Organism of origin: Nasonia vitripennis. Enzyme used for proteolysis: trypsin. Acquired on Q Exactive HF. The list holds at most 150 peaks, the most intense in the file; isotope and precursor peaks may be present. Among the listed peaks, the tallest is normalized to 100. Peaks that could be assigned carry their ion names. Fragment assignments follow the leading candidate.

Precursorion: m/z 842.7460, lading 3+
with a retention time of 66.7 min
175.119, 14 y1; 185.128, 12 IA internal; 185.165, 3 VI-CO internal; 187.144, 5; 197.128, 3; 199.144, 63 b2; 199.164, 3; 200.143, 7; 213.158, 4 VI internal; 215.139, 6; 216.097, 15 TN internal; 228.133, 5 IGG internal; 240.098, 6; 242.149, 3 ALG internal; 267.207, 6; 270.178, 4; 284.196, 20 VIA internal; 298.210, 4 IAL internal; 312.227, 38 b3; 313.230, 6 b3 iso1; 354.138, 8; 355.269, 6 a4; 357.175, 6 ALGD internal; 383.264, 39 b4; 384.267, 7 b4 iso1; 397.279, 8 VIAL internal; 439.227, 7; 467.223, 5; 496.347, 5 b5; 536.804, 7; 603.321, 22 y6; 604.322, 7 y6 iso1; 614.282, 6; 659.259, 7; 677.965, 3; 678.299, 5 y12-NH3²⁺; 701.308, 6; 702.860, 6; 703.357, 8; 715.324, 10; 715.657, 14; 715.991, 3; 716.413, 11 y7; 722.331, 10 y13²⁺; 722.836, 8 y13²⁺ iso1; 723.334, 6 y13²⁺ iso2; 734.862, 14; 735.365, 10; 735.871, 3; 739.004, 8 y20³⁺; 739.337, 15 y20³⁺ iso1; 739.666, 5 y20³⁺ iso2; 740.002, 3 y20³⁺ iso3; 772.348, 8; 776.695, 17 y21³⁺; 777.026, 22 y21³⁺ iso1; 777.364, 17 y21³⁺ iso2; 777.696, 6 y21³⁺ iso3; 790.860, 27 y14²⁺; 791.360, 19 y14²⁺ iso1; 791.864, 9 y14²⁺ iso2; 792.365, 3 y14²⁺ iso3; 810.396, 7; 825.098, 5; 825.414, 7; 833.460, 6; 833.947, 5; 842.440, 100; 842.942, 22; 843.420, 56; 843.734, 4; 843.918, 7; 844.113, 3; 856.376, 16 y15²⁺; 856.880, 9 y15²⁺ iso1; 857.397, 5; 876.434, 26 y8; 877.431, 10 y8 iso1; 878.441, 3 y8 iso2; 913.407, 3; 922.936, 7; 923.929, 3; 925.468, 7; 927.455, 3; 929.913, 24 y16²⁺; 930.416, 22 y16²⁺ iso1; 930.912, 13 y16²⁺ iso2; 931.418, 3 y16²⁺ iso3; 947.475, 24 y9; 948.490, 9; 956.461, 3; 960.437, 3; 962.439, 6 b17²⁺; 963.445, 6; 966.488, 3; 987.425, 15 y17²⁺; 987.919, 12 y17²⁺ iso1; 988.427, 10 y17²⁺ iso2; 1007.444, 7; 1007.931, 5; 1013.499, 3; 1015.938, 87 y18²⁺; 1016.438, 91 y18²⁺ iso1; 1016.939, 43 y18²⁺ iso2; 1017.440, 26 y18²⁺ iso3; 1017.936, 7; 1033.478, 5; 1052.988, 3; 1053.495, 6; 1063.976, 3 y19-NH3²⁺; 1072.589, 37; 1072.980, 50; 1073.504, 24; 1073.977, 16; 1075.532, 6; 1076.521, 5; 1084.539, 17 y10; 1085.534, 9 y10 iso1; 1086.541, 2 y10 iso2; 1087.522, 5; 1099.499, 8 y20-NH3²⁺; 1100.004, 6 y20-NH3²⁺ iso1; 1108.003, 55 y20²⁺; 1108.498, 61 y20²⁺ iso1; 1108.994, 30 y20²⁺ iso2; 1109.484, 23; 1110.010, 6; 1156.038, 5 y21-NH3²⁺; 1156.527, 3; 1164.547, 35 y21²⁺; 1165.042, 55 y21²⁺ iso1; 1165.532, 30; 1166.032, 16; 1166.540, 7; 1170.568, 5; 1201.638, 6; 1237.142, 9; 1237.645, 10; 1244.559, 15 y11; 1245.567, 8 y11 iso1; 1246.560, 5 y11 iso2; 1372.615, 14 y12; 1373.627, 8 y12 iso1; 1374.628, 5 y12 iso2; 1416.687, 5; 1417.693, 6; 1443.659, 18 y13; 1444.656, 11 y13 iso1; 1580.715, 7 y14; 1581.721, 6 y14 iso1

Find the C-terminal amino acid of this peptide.
Arginine [R].

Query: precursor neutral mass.
Mass (neutral) 2525.216 Da, computed as (m/z − 1.00728) × 3.

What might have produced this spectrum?
VVIALGDFMHAQC[Carbamidomethyl]HAC[Carbamidomethyl]IGGTNVR
How sure: very strong